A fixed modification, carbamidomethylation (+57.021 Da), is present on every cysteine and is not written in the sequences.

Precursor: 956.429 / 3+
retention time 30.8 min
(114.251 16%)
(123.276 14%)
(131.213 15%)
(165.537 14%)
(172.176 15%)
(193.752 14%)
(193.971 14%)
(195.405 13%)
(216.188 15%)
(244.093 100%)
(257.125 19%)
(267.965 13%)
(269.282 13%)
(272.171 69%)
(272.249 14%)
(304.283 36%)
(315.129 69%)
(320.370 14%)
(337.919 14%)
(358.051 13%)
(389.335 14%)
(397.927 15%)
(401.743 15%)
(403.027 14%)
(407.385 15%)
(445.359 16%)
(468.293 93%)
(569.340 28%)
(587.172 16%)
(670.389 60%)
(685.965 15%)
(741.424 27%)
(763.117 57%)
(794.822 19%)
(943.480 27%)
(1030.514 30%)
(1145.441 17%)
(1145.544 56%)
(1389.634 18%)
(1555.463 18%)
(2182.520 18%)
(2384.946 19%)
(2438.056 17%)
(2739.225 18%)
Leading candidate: LETKDQAFCKQEN(deam)EDSSDATTPVPR
How sure: 55%
Other candidates: LETKDQAFCKQ(deam)ENEDSSDATTPVPR, 15%; LETKDQ(deam)AFCKQENEDSSDATTPVPR, 10%; LETKDQAFCKQENEDSSDATTPVPR at M+1, 10%
Source protein: Nuclear factor related to kappa-B-binding protein (NFRKB, Q6P4R8)
Peak labels under the best match:
| m/z | ion |
|---|---|
| 272.17 | y2 |
| 315.13 | int DQA |
| 468.29 | y4 |
| 569.34 | y5 |
| 670.39 | y6 |
| 741.42 | y7 |
| 943.48 | y9 |
| 1030.51 | y10 |
| 1145.54 | y11 |

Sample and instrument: Organism(s): Homo sapiens. Sample conditions: strain: U2OS; material: cells; extract: SUMO-modified peptides enriched; method: Q Exactive HF, fractionated; fraction: fraction 2. MS2 fragmentation method: HCD.